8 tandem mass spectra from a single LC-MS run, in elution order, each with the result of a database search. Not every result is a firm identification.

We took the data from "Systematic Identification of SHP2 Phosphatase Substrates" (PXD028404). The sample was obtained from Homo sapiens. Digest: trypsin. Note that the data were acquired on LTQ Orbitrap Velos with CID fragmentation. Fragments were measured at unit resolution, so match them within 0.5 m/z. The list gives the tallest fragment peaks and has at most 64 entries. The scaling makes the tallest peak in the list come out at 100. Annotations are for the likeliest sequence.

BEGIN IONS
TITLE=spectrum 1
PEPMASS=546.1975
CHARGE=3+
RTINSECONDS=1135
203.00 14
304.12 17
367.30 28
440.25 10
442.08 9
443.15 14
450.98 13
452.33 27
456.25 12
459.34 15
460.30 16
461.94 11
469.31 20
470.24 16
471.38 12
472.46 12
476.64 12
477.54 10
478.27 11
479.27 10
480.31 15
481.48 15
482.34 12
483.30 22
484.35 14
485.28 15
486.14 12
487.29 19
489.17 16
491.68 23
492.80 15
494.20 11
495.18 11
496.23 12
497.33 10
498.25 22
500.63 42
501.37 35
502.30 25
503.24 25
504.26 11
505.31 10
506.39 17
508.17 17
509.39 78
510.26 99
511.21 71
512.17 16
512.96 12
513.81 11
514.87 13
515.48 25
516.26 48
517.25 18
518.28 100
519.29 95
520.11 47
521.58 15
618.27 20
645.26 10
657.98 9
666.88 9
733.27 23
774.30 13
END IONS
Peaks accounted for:
y_2: 304.12
b_7(2+): 452.33
y_7(2+): 496.23
y_4 or y_9(2+): 618.27
b_5: 645.26
b_10(2+): 666.88
y_5: 733.27
b_6: 774.30
Sequence: DREEDEEDAY[Phospho]ER via the M+1 peak [long shot, 25%]

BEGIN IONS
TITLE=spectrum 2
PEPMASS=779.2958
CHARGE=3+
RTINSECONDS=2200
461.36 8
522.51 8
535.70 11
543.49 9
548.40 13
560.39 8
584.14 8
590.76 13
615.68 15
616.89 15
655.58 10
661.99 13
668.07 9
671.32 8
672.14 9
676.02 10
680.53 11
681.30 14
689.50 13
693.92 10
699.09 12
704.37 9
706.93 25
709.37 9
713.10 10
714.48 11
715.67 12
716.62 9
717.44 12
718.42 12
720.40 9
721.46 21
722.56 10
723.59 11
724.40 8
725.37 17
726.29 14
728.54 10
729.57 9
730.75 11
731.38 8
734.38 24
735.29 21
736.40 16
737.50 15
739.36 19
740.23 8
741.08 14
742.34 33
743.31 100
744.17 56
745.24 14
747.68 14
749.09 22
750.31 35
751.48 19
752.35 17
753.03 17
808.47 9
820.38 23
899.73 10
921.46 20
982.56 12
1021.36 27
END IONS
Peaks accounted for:
y_6: 820.38
y_7: 921.46
Sequence: FEDEGAGFEESSETGDY[Phospho]EEK via the M+1 peak [long shot, 30%]

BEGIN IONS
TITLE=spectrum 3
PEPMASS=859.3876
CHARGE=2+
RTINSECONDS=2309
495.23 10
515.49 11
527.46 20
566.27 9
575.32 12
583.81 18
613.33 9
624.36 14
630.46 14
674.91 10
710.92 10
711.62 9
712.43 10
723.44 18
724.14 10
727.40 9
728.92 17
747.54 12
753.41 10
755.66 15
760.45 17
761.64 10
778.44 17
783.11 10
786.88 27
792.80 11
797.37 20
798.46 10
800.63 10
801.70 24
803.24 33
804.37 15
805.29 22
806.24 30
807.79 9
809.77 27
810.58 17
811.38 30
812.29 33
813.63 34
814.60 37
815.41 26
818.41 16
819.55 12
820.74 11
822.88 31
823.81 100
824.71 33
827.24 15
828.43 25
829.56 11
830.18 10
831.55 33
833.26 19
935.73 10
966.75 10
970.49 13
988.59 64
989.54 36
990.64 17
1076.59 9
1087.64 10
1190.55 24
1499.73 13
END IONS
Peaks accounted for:
y_5: 527.46
y_6-NH3: 624.36
b_5: 630.46
y_12(2+): 723.44
y_7-H2O: 760.45
y_7-H2O M+1: 761.64
y_7: 778.44
y_14(2+): 801.70
y_9: 988.59
y_9 M+1: 989.54
b_9: 1076.59
y_10: 1087.64
b_10: 1190.55
b_13: 1499.73
Sequence: DGVY[Phospho]DVPLHNPPDAK via the M+1 peak [near certain, 99%]
PTMs: phosphorylation on Y4
Molecular formula: C73H110N19O27P
Bonds covered: 8 of 14
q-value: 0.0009

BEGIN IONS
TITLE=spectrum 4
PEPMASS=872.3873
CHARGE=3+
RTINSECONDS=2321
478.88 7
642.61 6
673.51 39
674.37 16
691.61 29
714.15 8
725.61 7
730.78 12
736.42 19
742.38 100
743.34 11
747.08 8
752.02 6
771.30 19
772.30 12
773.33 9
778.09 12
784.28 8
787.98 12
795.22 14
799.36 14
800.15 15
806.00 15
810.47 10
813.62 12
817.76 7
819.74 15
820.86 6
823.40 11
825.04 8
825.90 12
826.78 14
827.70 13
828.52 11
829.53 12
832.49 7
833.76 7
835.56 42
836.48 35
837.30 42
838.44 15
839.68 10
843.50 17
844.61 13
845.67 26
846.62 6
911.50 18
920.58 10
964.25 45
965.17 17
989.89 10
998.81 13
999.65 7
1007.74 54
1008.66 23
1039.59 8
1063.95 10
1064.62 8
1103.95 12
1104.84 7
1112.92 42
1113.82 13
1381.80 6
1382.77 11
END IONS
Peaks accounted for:
y_7(2+): 478.88
y_12(2+): 691.61
y_20(3+): 742.38
y_21(3+): 771.30
y_14(2+): 799.36
y_6: 843.50
y_16(2+): 920.58
y_17(2+): 964.25
y_18(2+): 1007.74
y_19(2+): 1063.95
y_20(2+): 1112.92
y_12: 1381.80
Sequence: ESSSPLSSNQSEPGSIALNSY[Phospho]HSR via the M+1 peak [very likely, 85%]
PTMs: phosphorylation on Y21
Molecular formula: C104H165N32O45P
Bonds covered: 10 of 23

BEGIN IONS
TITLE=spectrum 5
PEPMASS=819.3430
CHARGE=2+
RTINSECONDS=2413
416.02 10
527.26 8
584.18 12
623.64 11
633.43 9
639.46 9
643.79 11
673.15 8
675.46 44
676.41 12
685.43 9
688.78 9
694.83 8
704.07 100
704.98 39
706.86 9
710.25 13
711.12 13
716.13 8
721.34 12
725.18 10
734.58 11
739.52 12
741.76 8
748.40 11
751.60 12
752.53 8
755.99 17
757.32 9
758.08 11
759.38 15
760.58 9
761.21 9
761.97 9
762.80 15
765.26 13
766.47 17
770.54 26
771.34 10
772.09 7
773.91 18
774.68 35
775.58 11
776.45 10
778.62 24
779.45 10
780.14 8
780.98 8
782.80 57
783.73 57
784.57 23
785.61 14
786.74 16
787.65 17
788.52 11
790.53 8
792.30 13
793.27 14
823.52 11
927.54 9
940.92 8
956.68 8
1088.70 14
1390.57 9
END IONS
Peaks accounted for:
y_11(2+): 675.46
b_6: 685.43
y_12(2+): 704.07
y_6: 710.25
y_7: 823.52
b_8: 927.54
Sequence: TEGPY[Phospho]GEISM[Oxidation]LDTK via the M+1 peak [toss-up, 40%]

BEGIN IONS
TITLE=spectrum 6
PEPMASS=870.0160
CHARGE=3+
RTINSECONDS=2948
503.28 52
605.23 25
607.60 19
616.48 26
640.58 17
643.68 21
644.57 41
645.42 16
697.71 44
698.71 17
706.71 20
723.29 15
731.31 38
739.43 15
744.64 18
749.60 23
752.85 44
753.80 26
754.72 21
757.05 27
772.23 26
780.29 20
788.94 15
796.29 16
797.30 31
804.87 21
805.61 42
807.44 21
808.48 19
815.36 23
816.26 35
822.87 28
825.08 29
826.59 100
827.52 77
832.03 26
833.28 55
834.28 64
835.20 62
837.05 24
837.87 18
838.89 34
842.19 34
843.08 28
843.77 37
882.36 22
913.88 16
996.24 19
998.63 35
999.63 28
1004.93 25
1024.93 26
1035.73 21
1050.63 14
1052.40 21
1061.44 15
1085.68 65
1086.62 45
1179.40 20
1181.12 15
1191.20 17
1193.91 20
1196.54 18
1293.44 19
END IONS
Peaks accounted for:
y_5: 503.28
b_6: 605.23
y_12(2+): 607.60
y_6: 616.48
b_12(2+): 697.71
b_13-H2O(2+): 752.85
b_14-H2O(2+): 796.29
b_14(2+): 805.61
b_8: 807.44
y_8: 826.59
parent-H3PO4(3+): 837.05
b_16-H2O(2+): 882.36
y_10: 998.63
y_10 M+1: 999.63
y_11: 1085.68
y_11 M+1: 1086.62
b_10: 1179.40
b_11: 1293.44
Sequence: HGS[Phospho]GADSDY[Phospho]ENTQSGDPLLGLEGK via the M+1 peak [toss-up, 45%]; HGS[Phospho]GADS[Phospho]DYENTQSGDPLLGLEGK via the M+1 peak [long shot, 30%]; HGSGADS[Phospho]DY[Phospho]ENTQSGDPLLGLEGK via the M+1 peak [long shot, 15%]

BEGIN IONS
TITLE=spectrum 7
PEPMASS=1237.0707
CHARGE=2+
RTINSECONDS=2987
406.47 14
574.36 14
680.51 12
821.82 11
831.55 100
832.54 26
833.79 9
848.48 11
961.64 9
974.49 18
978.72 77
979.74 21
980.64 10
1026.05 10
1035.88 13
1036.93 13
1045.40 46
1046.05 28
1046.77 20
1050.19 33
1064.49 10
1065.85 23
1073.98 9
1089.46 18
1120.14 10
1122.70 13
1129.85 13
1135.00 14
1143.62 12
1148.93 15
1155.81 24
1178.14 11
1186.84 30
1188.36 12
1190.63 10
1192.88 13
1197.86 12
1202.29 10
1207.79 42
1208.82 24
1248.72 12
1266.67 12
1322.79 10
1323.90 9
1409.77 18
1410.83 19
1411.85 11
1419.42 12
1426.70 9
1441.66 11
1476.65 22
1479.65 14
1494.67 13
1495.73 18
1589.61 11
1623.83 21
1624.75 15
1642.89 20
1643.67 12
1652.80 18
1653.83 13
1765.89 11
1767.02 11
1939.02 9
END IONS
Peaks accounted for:
y_8: 831.55
y_8 M+1: 832.54
y_9-NH3: 961.64
y_9: 978.72
y_9 M+1: 979.74
y_18(2+) or b_9-H2O: 1045.40
y_11: 1207.79
y_11 M+1: 1208.82
y_12: 1322.79
y_12 M+1: 1323.90
y_13: 1409.77
y_13 M+1: 1410.83
b_13-H2O: 1476.65
b_13: 1494.67
b_14-H2O: 1623.83
y_14: 1652.80
y_14 M+1: 1653.83
y_15: 1765.89
y_15 M+1: 1767.02
b_17: 1939.02
Sequence: TPQGPPEIY[Phospho]SDTQFPSLQSTAK via the M+1 peak [likely, 70%]; TPQ[Deamidated]GPPEIY[Phospho]SDTQFPSLQSTAK [long shot, 25%]

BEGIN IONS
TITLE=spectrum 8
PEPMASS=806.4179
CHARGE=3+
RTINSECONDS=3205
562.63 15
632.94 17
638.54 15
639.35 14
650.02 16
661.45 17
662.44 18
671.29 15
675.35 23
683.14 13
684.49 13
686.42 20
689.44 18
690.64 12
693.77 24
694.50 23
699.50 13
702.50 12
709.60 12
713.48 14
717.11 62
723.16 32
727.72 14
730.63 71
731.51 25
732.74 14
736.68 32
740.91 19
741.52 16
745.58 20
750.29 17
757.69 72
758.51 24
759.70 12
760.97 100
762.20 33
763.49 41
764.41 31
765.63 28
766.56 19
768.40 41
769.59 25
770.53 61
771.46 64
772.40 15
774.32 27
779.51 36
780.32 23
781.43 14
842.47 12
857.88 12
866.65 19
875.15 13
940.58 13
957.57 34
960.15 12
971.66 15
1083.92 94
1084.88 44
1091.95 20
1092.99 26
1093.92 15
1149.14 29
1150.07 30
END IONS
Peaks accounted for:
b_11(2+): 562.63
b_7: 686.42
b_15(2+): 730.63
y_14(2+): 760.97
y_6: 763.49
y_8: 957.57
b_22(2+): 1149.14
Sequence: VSSQGNLIPARPAPAPPLY[Phospho]SSLT via the M+1 peak [long shot, 15%]; VSS[Phospho]QGNLIPARPAPAPPLYSSLT via the M+1 peak [long shot, 5%]; VS[Phospho]SQGNLIPARPAPAPPLYSSLT via the M+1 peak [long shot, 5%]